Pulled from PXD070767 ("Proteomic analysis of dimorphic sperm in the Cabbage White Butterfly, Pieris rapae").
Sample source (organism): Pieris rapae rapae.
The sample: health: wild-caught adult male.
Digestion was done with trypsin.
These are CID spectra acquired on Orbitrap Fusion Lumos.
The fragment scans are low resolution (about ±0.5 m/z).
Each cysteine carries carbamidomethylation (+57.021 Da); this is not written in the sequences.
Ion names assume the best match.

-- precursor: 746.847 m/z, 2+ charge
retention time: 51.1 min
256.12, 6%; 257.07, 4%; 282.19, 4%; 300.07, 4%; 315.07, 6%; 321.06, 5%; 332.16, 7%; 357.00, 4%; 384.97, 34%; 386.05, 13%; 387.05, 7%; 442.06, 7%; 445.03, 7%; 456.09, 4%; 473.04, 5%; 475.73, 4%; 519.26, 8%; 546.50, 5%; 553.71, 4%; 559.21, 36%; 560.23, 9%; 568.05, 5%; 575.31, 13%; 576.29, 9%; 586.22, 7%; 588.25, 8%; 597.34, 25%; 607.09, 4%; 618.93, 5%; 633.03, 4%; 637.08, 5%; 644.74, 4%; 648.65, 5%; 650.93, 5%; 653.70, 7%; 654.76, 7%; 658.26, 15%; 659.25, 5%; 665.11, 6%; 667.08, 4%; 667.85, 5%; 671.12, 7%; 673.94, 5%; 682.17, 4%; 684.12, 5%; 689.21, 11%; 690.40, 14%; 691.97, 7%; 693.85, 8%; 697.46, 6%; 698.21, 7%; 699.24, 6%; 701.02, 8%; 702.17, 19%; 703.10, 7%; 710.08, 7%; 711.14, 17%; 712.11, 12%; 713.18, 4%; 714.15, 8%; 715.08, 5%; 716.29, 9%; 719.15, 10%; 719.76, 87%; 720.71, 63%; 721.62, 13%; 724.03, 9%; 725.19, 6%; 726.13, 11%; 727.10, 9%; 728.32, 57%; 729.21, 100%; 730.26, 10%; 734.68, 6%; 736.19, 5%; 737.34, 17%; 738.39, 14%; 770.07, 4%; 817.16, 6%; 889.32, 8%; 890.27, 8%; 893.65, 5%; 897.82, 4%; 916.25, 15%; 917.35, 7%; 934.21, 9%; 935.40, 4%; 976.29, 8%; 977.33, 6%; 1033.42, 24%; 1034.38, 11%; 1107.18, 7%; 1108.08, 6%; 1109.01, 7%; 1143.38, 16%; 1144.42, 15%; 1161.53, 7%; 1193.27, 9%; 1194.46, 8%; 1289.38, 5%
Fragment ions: 729.21: y7+ | 559.21: y5+ | 597.34: y11++ | 1033.42: y10+ | 1143.38: b11-H2O+ | 658.26: y6+ | 916.25: b9-H2O+ | 1034.38: y10+ 13C | 730.26: y7+ 13C | 934.21: b9+ | 560.23: y5+ 13C | 1193.27: y11+ | 1194.46: y11+ 13C | 889.32: y8+ | 976.29: y9+ | 586.22: b6-H2O+ | 332.16: y3+ | 442.06: b4-H2O+ | 1161.53: b11+ | 917.35: b9-H2O+ 13C | 817.16: b8-H2O+ | 315.07: y3-NH3+ | 977.33: y9+ 13C | 659.25: y6+ 13C | 282.19: b3-H2O+ | 935.40: b9+ 13C | 300.07: b3+
Likeliest peptide: EGICGSCAVNLQGK
How sure: 0.99
Elemental formula: C59H101N19O22S2 | Intensity explained: 33% | Bond coverage: 8 of 13 | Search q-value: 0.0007 | Protein: Succinate dehydrogenase [ubiquinone] iron-sulfur subunit, mitochondrial (PIBRA_LOCUS11096, A0A9P0XHC4) | Location: 81-94